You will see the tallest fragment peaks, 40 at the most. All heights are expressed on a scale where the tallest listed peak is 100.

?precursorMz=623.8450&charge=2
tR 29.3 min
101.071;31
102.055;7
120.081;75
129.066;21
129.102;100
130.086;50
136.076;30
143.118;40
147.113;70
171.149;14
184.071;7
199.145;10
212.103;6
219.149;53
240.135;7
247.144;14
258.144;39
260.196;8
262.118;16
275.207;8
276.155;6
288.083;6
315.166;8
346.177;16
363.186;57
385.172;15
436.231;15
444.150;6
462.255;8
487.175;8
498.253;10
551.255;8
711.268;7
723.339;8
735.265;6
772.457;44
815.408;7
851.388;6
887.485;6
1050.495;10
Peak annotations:
y1 +K 147.113
y2 +K 275.207
y7 772.457
b2 +VF 247.144
y1-H2O 129.102
y1-NH3 130.086
a2 219.149
PSAE internal 385.172
PSAEL internal 498.253
imm(E) 102.055
imm(F) 120.081
ID: VFNNPSAELKK (90%)
Error: +3.0 ppm
Explained intensity: 52%
Bond coverage: 4 of 10
Protein: Leucine Rich Repeat protein (FUT82_15790, A0A0B7H2V0)
Measured neutral mass: 1245.675 Da

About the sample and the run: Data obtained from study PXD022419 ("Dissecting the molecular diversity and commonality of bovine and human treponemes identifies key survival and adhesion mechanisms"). Sample details: material: cell pellet. Digest: trypsin. What were the spectra measured on? Q Exactive.